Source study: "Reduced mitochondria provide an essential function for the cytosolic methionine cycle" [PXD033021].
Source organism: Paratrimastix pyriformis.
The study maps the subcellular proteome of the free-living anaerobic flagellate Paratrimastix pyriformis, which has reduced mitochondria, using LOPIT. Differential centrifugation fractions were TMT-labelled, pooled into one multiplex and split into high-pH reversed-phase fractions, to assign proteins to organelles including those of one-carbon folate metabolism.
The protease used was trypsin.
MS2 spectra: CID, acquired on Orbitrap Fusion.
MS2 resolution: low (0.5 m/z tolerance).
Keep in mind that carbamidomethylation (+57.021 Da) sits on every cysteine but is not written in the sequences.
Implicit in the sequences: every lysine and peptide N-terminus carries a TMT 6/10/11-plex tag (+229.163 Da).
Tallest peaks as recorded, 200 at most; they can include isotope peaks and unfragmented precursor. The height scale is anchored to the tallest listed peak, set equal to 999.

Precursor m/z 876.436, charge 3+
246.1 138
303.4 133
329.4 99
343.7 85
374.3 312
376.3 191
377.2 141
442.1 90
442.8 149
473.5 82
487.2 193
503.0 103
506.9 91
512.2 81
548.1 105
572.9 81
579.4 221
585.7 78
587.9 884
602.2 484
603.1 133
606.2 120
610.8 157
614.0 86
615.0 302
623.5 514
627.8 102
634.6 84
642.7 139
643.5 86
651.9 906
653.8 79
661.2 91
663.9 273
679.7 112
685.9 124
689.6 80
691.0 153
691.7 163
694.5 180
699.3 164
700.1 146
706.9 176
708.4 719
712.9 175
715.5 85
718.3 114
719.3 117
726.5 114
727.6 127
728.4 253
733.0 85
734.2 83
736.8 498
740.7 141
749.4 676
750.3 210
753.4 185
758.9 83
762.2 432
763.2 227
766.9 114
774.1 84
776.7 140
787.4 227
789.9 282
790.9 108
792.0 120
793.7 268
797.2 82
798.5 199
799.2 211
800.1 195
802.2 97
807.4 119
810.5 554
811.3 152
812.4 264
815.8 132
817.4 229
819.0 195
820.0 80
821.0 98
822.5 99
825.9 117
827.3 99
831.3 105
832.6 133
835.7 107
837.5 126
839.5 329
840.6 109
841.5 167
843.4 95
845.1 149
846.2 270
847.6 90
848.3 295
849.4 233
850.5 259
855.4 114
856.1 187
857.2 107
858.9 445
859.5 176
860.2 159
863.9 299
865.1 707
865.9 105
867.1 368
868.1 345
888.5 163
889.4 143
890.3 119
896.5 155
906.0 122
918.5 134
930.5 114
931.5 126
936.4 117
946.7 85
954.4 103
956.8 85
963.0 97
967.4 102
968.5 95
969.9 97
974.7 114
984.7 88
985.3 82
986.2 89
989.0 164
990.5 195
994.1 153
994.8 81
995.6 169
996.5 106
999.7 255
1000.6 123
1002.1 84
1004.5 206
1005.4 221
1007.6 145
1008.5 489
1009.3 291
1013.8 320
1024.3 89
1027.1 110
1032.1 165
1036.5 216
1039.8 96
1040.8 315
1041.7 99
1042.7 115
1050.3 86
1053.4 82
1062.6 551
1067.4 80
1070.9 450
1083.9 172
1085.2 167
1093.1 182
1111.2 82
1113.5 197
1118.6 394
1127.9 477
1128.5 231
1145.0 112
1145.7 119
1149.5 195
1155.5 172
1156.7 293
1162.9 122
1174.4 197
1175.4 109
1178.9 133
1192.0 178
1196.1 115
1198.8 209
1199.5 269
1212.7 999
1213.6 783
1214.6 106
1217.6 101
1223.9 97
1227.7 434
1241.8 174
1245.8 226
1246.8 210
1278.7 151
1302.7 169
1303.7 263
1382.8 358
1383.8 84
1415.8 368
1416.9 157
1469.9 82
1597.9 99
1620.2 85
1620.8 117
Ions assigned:
  246.1 y2
  374.3 y3
  487.2 y4
  602.2 y5
  749.4 y6
  1008.5 y8
  1155.5 y9
  1212.7 y10
  1382.8 y12
  727.6 y13^2
  906.0 y17^2
  1050.3 y20^2
  329.4 b1
  689.6 b4
  817.4 b6
  888.5 b7
  1245.8 b11
  623.5 b11^2
  1302.7 b12
  651.9 b12^2
  1415.8 b13
  708.4 b13^2
  736.8 b14^2
  810.5 b15^2
  1013.8 b18^2
  1070.9 b19^2
  1127.9 b20^2
  1118.6 b20-H2O^2
  603.1 y5 iso1
  750.3 y6 iso1
  1213.6 y10 iso1
  1246.8 b11 iso1
  1383.8 y12 iso1
  1416.9 b13 iso1
Best match: VLSCGAADNGAGIGFCVFDLQAR
Certainty: 0.99
Explained intensity: 30%; Bonds covered: 16 of 22; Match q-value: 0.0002; Species: Paratrimastix pyriformis; Neutral mass: 2626.286 Da; Residues whose order the peaks leave open: L2-S3, G5-A6, D8-G10, C16-V17, A22-R23